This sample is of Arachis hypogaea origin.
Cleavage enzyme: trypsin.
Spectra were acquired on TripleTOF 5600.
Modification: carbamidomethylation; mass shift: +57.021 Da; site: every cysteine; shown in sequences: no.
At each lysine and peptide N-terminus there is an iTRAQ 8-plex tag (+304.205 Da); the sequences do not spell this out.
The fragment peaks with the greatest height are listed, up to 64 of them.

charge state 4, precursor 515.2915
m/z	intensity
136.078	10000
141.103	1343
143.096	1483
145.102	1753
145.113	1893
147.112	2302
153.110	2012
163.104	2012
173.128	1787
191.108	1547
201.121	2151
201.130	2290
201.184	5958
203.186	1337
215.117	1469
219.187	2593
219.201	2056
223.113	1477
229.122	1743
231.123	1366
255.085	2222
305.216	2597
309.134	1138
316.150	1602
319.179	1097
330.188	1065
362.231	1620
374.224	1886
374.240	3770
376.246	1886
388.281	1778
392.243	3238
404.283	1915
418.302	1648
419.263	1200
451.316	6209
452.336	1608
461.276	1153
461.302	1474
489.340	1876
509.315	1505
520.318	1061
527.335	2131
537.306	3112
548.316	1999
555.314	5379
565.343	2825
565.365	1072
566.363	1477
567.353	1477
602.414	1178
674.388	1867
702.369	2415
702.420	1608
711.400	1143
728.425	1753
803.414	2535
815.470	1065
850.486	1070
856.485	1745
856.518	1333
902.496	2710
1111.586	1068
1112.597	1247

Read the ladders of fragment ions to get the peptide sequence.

Precursor neutral mass is 2057.137 Da (m/z 515.2915, charge state 4+).

Stepping through the y ions from the C-terminus, beginning from water plus a proton (19.018):
y1 451.316: +432.298 = K(+304.21)
y2 565.365: +114.049 = N
y3 728.425: +163.060 = Y
y4 815.470: +87.045 = S
Last y -> MH+ (whole peptide): 1242.67 = a gap (residues unknown)

b series from the N-terminal end, starting value H+ (1.007):
b1 392.243: +391.236 = S with the terminal +304.21
b2 555.314: +163.071 = Y
b3 702.369: +147.055 = F
b4 803.414: +101.045 = T
b5 902.496: +99.082 = V

b 902.496 plus y 815.470 differs from the neutral mass plus two protons by 341.19 = a gap (residues unknown)

Result: SYFTV<gap 341.19>SYNK, incomplete where a mass is shown.

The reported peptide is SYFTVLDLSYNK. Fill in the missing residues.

LDL accounts for the 341.19 gap (calc. 341.195).
Total: 2057.129 Da calculated, 2057.137 Da from the precursor.

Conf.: 99%
Peak labels: imm. Y at 136.078, int(DLS) at 316.150, b1 at 392.243, y1 at 451.316, int(FTVL) at 461.276, b2-H2O at 537.306, b2 at 555.314, y2 at 565.365, a3 at 674.388, b3 at 702.369, y3-NH3 at 711.400, y3 at 728.425, b4 at 803.414, y4 at 815.470, b5 at 902.496, b7-H2O at 1112.597